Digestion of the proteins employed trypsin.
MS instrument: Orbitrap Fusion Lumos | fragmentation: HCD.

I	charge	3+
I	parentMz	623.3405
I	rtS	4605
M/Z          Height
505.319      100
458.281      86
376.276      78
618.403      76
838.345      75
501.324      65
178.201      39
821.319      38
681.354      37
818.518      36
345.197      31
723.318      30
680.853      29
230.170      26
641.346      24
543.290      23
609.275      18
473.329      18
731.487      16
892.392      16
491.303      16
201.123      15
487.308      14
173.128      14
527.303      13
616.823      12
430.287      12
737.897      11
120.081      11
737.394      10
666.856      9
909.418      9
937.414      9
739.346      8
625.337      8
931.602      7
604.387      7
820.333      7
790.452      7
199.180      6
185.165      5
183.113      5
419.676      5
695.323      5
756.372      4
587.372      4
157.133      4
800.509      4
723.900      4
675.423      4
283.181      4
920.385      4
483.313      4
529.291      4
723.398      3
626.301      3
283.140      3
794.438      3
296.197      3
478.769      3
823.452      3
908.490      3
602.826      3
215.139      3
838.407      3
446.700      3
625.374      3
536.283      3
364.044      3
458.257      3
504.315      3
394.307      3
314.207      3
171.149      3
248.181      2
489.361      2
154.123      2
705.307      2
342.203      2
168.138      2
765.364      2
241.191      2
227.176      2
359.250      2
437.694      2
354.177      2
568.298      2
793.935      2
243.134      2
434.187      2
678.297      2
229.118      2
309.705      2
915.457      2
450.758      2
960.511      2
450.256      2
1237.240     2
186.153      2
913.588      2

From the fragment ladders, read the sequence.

Given a precursor m/z of 623.3405 and a charge of 3+, the neutral mass equals 1867.000 Da.

The y-ion series, read from the C-terminus, with a start of 19.018 (water plus a proton):
y1 376.276: +357.258 = K(+229.16)
y2 505.319: +129.043 = E
y3 618.403: +113.084 = L/I
y4 731.487: +113.084 = L/I
y5 818.518: +87.031 = S
y6 931.602: +113.084 = L/I
From the end of the y ladder to the whole peptide (MH+): 936.40 = a gap that this step does not resolve

With a proton (1.007) as the starting point, the b ladder from the N-terminus reads:
b1 345.197: +344.190 = D with the terminal +229.16
b2 458.281: +113.084 = L/I
b3 609.275: +150.994 = C(+47.98)
b4 723.318: +114.043 = N
b5 838.345: +115.027 = D
b6 937.414: +99.069 = V

Match: (+229.16)-DIC(+47.98)NDVLSLLEK(+229.16), calculated mass 1867.001 Da. The steps do not tell L from I, so the letters chosen there are not shown by the ladders.

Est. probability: 90%
Fragment annotation: internal LS-CO 173.13, internal LS-H2O 183.11, internal LL-CO 199.18, internal LS 201.12, internal LE-CO 215.14, internal LL 227.18, intact tag 230.17, internal LE 243.13, internal LSL-H2O 296.20, y(3) 2+ 309.71, internal LSL 314.21, b(1) 345.20, y(1)-NH3 359.25, y(1) 376.28, a(2) 430.29, b(2) 458.28, y(2)-H2O 487.31, y(2) 505.32, b(3) 609.28, y(3) 618.40, a(4) 695.32, b(4)-H2O 705.31, b(4) 723.32, y(4) 731.49, y(5)-H2O 800.51, y(5) 818.52, b(5)-H2O 820.33, b(5)-NH3 821.32, b(5) 838.35, a(6) 909.42, y(6)-H2O 913.59, b(6)-NH3 920.39, y(6) 931.60, b(6) 937.41